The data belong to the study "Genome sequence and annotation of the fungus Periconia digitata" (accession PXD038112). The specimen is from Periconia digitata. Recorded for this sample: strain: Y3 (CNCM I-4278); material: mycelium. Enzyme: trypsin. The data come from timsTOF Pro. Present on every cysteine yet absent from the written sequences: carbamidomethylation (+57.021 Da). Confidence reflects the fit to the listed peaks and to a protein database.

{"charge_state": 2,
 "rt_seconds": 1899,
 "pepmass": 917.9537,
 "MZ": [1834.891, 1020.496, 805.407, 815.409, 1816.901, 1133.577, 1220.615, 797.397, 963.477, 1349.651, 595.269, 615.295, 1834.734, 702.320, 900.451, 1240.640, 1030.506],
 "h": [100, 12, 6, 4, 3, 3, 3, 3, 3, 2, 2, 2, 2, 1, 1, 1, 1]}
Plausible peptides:
* LGSEVESIGGTPIFEDGK: 90%
Mods: none; Formula: C80H127N19O30; Theoretical neutral mass: 1833.8996 Da; Share of listed intensity explained: 96%; Bonds covered: 7 of 17; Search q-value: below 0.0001
Assignments:
595.269: y5+
805.407: y7+ +PI
963.477: y9+ +GT
1020.496: y10+ +G
1133.577: y11+ +I
1220.615: y12+ +S
1349.651: y13+ +E
615.295: b6+
702.320: b7+ +S
815.409: b8+ +I
1030.506: b11+ +GGT
1240.640: b13+ +PI
797.397: b8-H2O+
1834.891: prec+